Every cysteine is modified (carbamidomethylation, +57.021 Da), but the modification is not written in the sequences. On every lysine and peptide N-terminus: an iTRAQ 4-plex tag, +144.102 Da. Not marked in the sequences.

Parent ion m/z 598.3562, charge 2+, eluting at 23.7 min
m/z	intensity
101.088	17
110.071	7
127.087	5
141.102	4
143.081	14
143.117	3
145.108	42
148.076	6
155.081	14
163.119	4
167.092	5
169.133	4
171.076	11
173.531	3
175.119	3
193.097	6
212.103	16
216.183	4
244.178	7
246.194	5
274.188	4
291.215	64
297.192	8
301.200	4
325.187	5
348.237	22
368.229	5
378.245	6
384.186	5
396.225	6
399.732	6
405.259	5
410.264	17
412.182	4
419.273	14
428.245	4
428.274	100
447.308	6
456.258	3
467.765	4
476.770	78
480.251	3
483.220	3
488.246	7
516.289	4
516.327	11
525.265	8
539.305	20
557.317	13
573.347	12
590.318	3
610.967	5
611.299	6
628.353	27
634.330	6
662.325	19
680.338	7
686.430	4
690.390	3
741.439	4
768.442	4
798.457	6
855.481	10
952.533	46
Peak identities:
291.215 y_1 +K
428.274 y_2 +H
557.317 y_3 +E
628.353 y_4 +A
741.439 y_5 +L
798.457 y_6 +G
399.732 y_6(2+)
855.481 y_7 +G
428.245 y_7(2+)
952.533 y_8 +P
476.770 y_8(2+)
244.178 b_1 +V
768.442 b_7
274.188 y_1-NH3
410.264 y_2-H2O
539.305 y_3-H2O
467.765 y_8-H2O(2+)
216.183 a_1
127.087 PG-CO internal
155.081 PG internal
212.103 PGG internal
325.187 PGGL internal
396.225 PGGLA internal
525.265 PGGLAE internal
110.071 imm(H)
145.108 intact tag
Candidate: VPGGLAEHK
Probability: 0.99
Next best: none found
Modifications: only the fixed ones
Chemical formula: C48[13C]6H90N14[15N]2O14
Error: +1.2 ppm
Share of listed intensity explained: 67%
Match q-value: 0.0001
From protein: Decorin (DCN, P07585)
Residues: 284-292
Observed mass: 1194.698 Da

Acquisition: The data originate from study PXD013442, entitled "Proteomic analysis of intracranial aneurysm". The sample originates from Homo sapiens. The sample: material: brain vessel tissue; groups in itraq mix: control and three intracranial aneurysm subgroups (pooled). Proteins were digested with trypsin. Which instrument and fragmentation? LTQ Orbitrap and HCD.